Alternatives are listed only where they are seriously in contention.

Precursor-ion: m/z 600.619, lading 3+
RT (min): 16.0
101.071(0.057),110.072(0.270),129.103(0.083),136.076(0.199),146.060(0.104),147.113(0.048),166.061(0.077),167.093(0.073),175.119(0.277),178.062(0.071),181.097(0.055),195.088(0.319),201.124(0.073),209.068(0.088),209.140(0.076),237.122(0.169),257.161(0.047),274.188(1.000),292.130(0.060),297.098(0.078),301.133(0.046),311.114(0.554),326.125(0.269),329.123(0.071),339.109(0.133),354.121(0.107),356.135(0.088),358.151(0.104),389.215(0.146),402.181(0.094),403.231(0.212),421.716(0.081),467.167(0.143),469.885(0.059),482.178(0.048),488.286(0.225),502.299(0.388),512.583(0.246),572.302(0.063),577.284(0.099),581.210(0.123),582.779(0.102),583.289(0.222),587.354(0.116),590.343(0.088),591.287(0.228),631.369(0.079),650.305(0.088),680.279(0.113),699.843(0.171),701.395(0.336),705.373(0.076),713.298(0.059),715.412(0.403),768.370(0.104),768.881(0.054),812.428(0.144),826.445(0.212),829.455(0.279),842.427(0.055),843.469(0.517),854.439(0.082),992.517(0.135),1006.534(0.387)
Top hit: TYHVDINDHDWTRK, 90%
PTMs: none
Monoisotopic mass: 1798.8387 Da
Bond coverage: 7 of 13
Protein match: Semenogelin-2 (SEMG2, Q02383)
Position in protein: 68-81
Observed mass: 1798.835 Da
Order not shown by the fragments: T1-Y2, D5-D8, W11-R13
Fragment assignments:
101.071(0.057) "?",110.072(0.270) "H immonium",129.103(0.083) "y1-H2O",136.076(0.199) "Y immonium",146.060(0.104) "?",147.113(0.048) "y1",166.061(0.077) "?",167.093(0.073) "?",175.119(0.277) "?",178.062(0.071) "?",181.097(0.055) "?",195.088(0.319) "?",201.124(0.073) "?",209.068(0.088) "?",209.140(0.076) "?",237.122(0.169) "a2",257.161(0.047) "?",274.188(1.000) "?",292.130(0.060) "?",297.098(0.078) "?",301.133(0.046) "?",311.114(0.554) "?",326.125(0.269) "?",329.123(0.071) "?",339.109(0.133) "?",354.121(0.107) "?",356.135(0.088) "?",358.151(0.104) "?",389.215(0.146) "?",402.181(0.094) "b3",403.231(0.212) "?",421.716(0.081) "y6++",467.167(0.143) "?",469.885(0.059) "?",482.178(0.048) "?",488.286(0.225) "?",502.299(0.388) "?",512.583(0.246) "y12+++",572.302(0.063) "?",577.284(0.099) "?",581.210(0.123) "?",582.779(0.102) "?",583.289(0.222) "?",587.354(0.116) "?",590.343(0.088) "y4",591.287(0.228) "?",631.369(0.079) "?",650.305(0.088) "y10++",680.279(0.113) "?",699.843(0.171) "y11++",701.395(0.336) "?",705.373(0.076) "y5",713.298(0.059) "?",715.412(0.403) "?",768.370(0.104) "y12++",768.881(0.054) "?",812.428(0.144) "?",826.445(0.212) "?",829.455(0.279) "?",842.427(0.055) "y6",843.469(0.517) "?",854.439(0.082) "?",992.517(0.135) "?",1006.534(0.387) "?"

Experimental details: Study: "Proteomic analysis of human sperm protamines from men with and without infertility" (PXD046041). Sample species: Homo sapiens. Enzymatic digestion was performed using trypsin. MS/MS acquired on Orbitrap Fusion Lumos.